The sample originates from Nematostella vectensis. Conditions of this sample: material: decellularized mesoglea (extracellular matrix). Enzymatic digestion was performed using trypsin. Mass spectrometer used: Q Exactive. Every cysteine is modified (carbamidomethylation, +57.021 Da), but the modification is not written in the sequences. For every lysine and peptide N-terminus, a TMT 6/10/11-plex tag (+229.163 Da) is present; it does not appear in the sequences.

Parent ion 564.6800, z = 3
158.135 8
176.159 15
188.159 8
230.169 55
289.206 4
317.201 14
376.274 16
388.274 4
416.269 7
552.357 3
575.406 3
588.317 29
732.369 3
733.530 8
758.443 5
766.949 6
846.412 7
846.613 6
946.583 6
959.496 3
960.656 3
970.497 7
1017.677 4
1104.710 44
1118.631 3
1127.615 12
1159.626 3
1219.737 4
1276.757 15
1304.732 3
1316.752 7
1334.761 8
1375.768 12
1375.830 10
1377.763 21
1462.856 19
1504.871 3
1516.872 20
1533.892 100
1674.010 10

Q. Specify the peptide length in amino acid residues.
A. Length: 10 residues.

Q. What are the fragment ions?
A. 230.169 is intact tag | 1104.710 is y6 | 588.317 is b4 | 376.274 is y1 | 1276.757 is y8 | 317.201 is b1 | 1375.830 is y9 | 733.530 is y2 | 1316.752 is b9 | 846.412 is b7 | 416.269 is b2 | 846.613 is y3 | 1017.677 is y5 | 388.274 is a2 | 289.206 is a1 | 1219.737 is y7 | 959.496 is b8 | 960.656 is y4 | 732.369 is b6

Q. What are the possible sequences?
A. SVGDSGNIKK
Certainty: 0.99

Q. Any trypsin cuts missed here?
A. 1, namely after K9.

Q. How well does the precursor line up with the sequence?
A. Expected m/z 564.6801; deviation -0.3 ppm.